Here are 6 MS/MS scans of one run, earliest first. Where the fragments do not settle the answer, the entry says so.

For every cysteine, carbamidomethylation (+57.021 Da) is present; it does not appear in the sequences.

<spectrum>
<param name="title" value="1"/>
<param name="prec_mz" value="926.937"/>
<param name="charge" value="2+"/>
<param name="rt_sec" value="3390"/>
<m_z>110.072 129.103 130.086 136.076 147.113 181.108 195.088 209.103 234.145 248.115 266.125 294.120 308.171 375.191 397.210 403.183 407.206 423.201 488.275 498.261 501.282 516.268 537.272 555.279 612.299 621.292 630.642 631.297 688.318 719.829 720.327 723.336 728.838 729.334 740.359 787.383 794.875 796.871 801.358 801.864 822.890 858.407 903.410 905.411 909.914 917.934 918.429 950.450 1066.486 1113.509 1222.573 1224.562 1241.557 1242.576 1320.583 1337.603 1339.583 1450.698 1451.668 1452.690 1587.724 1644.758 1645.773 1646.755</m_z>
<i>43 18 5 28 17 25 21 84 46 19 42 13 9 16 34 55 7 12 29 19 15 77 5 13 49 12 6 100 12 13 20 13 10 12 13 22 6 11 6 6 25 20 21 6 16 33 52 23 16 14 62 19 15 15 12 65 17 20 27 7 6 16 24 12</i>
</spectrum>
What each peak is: b6 at 631.297; b2 at 209.103; b5 at 516.268; y12 at 1337.603; y11 at 1222.573; b4 at 403.183; p-NH3++ at 918.429; y6 at 612.299; y2 at 234.145; Imm-H at 110.072; b3 at 266.125; y3 at 397.210; p-H2O++ at 917.934; a5 at 488.275; Imm-Y at 136.076; y15++ at 822.890; a2 at 181.108; y15 M+1 at 1645.773; b9 at 950.450; b8 at 787.383; y8 at 903.410; internal GH at 195.088; b14-NH3++ at 720.327; y16++ at 858.407; y13 at 1450.698; y4 at 498.261; b3-H2O at 248.115; y1-H2O at 129.103; y1 at 147.113; y15 at 1644.758; a4 at 375.191; y9 at 1066.486; b11 at 1241.557; b10 at 1113.509; y5 at 555.279; y7 at 740.359; b14-H2O++ at 719.829; y7-NH3 at 723.336; b14++ M+1 at 729.334; y12-NH3 at 1320.583; b11++ at 621.292; b7 at 688.318; internal GHLN[Deamidated] at 423.201; b14++ at 728.838; internal GHL at 308.171; b15-H2O++ M+1 at 801.864; b15-H2O++ at 801.358; y5-H2O at 537.272; y1-NH3 at 130.086
Sequence: HAGHLN[Deamidated]GVYYQGGTYSK, 99%
Elemental formula: C83H117N23O26
Calculated monoisotopic mass: 1851.8540 Da
Taxon: Homo sapiens
Neutral mass: 1851.859 Da

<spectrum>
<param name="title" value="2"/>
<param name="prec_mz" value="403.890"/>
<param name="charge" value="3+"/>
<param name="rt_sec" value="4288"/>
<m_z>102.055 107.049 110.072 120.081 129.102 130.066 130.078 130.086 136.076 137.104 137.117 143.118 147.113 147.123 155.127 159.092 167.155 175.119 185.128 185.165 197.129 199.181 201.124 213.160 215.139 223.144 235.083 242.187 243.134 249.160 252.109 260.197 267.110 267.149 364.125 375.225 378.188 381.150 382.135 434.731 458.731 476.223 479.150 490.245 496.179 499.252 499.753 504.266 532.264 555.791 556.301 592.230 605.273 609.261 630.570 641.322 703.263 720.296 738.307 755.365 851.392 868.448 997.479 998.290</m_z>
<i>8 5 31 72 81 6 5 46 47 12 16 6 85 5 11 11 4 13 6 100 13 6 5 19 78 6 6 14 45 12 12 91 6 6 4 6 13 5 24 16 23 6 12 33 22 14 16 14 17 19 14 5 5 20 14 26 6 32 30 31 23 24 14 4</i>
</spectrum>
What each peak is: a2 at 185.165; y2 at 260.197; y1 at 147.113; y1-H2O at 129.102; internal LE-CO at 215.139; y1-NH3 at 130.086; internal LE at 243.134; y8-H2O++ at 490.245; Imm-H at 110.072; y6 at 755.365; y5 at 641.322; internal HED at 382.135; y7 at 868.448; internal NHED at 496.179; b2 at 213.160; y9++ at 555.791; b9++ at 532.264; y8++ M+1 at 499.753; y7++ at 434.731; y8++ at 499.252; y4 at 504.266; y8 at 997.479; y2-H2O at 242.187; y6++ at 378.188; internal NH at 252.109; Imm-E at 102.055; y3 at 375.225; internal HE at 267.110; internal NHE at 381.150; internal HED-H2O at 364.125
Sequence: VLEINHEDLK, 99%
Elemental formula: C53H88N14O18
Calculated monoisotopic mass: 1208.6401 Da
Taxon: Homo sapiens
Neutral mass: 1208.648 Da

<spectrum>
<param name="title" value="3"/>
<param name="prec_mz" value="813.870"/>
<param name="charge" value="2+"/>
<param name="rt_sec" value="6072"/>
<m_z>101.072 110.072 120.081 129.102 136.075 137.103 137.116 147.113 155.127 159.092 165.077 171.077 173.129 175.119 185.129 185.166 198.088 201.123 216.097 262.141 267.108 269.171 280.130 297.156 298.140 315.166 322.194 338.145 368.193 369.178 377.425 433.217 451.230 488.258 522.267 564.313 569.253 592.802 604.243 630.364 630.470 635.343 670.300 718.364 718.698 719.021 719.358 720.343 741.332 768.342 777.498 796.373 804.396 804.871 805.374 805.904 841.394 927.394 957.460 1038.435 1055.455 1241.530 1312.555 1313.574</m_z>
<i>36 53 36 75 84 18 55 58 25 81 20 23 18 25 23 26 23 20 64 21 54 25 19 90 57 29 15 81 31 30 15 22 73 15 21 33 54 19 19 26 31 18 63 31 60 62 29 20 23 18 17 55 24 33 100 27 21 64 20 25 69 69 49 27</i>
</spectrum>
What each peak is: p-NH3++ at 805.374; b3-H2O at 297.156; Imm-Y at 136.075; Imm-W at 159.092; y1-H2O at 129.102; y11 at 1241.530; y10 at 1055.455; b2 at 216.097; y9 at 927.394; y6 at 670.300; y1 at 147.113; b3-NH3 at 298.140; y5 at 569.253; y12 at 1312.555; a1 at 101.072; p-H2O++ at 804.871; b4-H2O at 368.193; b4-NH3 at 369.178; b3 at 315.166; y10-NH3 at 1038.435; b2-H2O at 198.088; y7 at 741.332; y2 at 262.141; b9 at 957.460
Sequence: QSVAWQDAATGSYDK, 90%
Elemental formula: C70H103N19O26
Calculated monoisotopic mass: 1625.7322 Da
Taxon: Homo sapiens
Neutral mass: 1625.725 Da

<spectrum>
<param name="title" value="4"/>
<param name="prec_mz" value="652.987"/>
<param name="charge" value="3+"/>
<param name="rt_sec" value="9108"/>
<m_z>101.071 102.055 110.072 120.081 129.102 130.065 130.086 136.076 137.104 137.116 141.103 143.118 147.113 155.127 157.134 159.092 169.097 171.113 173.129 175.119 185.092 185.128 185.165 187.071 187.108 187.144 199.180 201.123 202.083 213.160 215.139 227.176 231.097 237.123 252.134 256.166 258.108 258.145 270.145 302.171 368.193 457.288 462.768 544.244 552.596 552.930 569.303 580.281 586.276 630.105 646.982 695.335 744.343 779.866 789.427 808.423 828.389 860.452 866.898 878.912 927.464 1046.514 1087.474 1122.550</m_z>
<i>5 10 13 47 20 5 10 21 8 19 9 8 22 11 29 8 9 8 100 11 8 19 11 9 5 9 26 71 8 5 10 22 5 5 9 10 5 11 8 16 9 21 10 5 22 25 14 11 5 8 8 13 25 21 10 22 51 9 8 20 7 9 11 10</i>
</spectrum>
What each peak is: a2 at 173.129; b2 at 201.123; y14++ at 828.389; Imm-F at 120.081; y12++ at 744.343; y14+++ M+1 at 552.930; y1 at 147.113; y14+++ at 552.596; y13++ at 779.866; y1-H2O at 129.102; y15++ at 878.912; b3 at 302.171; y4 at 569.303; y2-NH3 at 258.145; y8 at 1087.474; internal LT at 215.139; Imm-E at 102.055; y1-NH3 at 130.086; internal PA at 169.097; internal EG at 187.071; internal PA-CO at 141.103; internal TPA-H2O at 252.134; internal LT-CO at 187.144; internal GL-CO at 143.118; internal GL at 171.113; p-H2O+++ at 646.982; internal TPA at 270.145; y7 at 927.464; Imm-Q at 101.071; y8++ at 544.244; internal TE at 231.097; y15+++ at 586.276
Sequence: SLTPATEGLCN[Deamidated]KDFFQK, 90%; alternatively SLTPATEGLCNKDFFQ[Deamidated]K, 10%
Same sequence; the site is what is uncertain.
Elemental formula: C86H133N21O29S
Calculated monoisotopic mass: 1955.9299 Da
Taxon: Homo sapiens
Neutral mass: 1955.939 Da

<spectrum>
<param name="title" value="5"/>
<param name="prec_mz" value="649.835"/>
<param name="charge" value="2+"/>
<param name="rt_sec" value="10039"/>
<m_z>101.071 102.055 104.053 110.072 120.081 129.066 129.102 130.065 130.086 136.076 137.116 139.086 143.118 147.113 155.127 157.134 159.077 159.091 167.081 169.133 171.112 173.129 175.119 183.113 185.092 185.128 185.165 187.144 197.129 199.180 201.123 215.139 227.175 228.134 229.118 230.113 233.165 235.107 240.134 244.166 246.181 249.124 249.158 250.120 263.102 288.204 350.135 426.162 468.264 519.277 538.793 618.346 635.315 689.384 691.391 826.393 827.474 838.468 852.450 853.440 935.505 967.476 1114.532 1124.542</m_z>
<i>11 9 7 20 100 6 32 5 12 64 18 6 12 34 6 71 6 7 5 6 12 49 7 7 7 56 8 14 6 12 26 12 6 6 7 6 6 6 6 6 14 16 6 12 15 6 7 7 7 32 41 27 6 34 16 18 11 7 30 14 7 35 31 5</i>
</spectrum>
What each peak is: Imm-F at 120.081; a2 at 157.134; Imm-Y at 136.076; b2 at 185.128; internal VT-CO at 173.129; y9 at 967.476; y7 at 689.384; y1 at 147.113; y5 at 519.277; y1-H2O at 129.102; y10 at 1114.532; y8 at 852.450; y6 at 618.346; internal VT at 201.123; internal FD at 263.102; y2 at 246.181; y1-NH3 at 130.086; internal AV-CO at 143.118; internal AV at 171.112; internal DYA at 350.135; internal VT-H2O at 183.113; internal YA at 235.107; internal TG at 159.077
Sequence: ALFDYAVTGDVK, 99%
Elemental formula: C60H91N13O19
Calculated monoisotopic mass: 1297.6554 Da
Taxon: Homo sapiens
Neutral mass: 1297.655 Da

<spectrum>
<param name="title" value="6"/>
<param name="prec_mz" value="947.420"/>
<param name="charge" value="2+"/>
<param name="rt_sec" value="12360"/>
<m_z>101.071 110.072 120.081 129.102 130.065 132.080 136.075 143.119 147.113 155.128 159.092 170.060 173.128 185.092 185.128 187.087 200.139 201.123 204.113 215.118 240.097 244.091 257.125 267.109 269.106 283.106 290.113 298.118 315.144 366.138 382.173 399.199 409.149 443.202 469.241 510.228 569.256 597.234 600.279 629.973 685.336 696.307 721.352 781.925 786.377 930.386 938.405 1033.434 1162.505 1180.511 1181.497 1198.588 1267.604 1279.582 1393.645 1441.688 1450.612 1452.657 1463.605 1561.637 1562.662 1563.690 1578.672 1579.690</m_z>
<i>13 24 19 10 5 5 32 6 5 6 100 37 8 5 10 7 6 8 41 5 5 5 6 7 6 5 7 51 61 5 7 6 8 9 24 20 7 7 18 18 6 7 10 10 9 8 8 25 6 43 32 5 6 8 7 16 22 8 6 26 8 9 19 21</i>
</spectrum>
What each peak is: Imm-W at 159.092; b2 at 315.144; b2-NH3 at 298.118; y10 at 1180.511; y9 at 1033.434; Imm-H at 110.072; y4 at 469.241; y14 at 1579.690; Imm-F at 120.081; y5 at 600.279; Imm-Q at 101.071; y2-H2O at 185.128; y7 at 786.377; b3 at 443.202; y11 at 1279.582; b13 at 1562.662; p-H2O++ at 938.405; b6-H2O at 696.307; b5-H2O at 597.234; internal HE at 267.109; internal MH at 269.106; internal QQ at 257.125; y10-H2O at 1162.505
Sequence: WQQGN[Deamidated]VFSCSVMHEAL, 65%; alternatively WQQ[Deamidated]GNVFSCSVMHEAL, 25%; alternatively WQQGNVFSCSVMHEAL via the M+1 peak, 10%
Neutral mass: 1892.825 Da

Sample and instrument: Origin (species): Homo sapiens. Sample details: material: formalin-fixed paraffin-embedded tumor tissue; clinical group: diffuse large B-cell lymphoma; mixed: patient tumor and super-SILAC cell line standard; extract: tryptic peptides, strong anion exchange fractionation. The technique used to fragment the peptides was HCD.